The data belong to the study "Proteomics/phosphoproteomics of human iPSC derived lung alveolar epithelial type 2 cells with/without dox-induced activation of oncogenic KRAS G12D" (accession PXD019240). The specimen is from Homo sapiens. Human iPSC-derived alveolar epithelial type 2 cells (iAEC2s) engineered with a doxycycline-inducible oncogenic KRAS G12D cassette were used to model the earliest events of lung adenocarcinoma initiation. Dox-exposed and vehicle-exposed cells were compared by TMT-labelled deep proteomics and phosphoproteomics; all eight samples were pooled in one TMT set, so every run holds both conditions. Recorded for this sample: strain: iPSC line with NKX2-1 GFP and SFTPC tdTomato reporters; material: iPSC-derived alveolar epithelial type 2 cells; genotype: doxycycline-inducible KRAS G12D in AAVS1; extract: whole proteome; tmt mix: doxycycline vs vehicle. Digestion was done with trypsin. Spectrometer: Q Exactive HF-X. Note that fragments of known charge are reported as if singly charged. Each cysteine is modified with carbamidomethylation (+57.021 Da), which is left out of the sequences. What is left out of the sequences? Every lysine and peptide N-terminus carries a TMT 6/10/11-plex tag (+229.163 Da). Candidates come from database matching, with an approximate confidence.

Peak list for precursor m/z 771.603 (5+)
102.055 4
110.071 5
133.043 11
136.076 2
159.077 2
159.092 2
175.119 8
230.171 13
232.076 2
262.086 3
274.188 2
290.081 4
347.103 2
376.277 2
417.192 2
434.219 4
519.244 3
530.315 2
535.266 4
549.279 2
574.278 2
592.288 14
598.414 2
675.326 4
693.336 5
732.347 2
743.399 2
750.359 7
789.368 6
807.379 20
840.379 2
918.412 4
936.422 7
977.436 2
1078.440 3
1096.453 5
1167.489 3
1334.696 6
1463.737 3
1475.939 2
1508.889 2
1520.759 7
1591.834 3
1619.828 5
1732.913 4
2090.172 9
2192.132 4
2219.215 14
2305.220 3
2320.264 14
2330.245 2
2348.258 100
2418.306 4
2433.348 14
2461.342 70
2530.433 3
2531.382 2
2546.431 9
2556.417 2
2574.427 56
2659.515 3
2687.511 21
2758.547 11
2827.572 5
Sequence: CEYSAHKEGVLKEEILLACEGGTGTCVR (0.99)
PTMs: only the fixed ones
Cleavages seen: 24 of 27
Taxon: Homo sapiens
Residues whose order the peaks leave open: C1-E2, Y3-A5
Ions assigned: 102.055 E immonium, 110.071 H immonium, 133.043 C(cam) immonium, 136.076 Y immonium, 159.077 internal SA, 175.119 y1, 230.171 whole tag, 232.076 internal AC, 262.086 internal TC, 274.188 y2, 290.081 internal CE, 347.103 internal CEG, 417.192 y3-NH3, 434.219 y3, 519.244 b2, 535.266 y4, 574.278 y5-H2O, 592.288 y5, 675.326 y6-H2O, 693.336 y6, 732.347 y7-H2O, 750.359 y7, 789.368 y8-H2O, 807.379 y8, 840.379 b5, 918.412 y9-H2O, 936.422 y9, 977.436 b6, 1078.440 y10-H2O, 1096.453 y10, 1167.489 y11, 1334.696 b7, 1463.737 b8, 1520.759 b9, 1591.834 a10, 1619.828 b10, 1732.913 b11, 2090.172 b12, 2219.215 b13, 2320.264 a14, 2330.245 b14-H2O, 2348.258 b14, 2433.348 a15, 2461.342 b15, 2546.431 a16, 2556.417 b16-H2O, 2574.427 b16, 2659.515 a17, 2687.511 b17, 2758.547 b18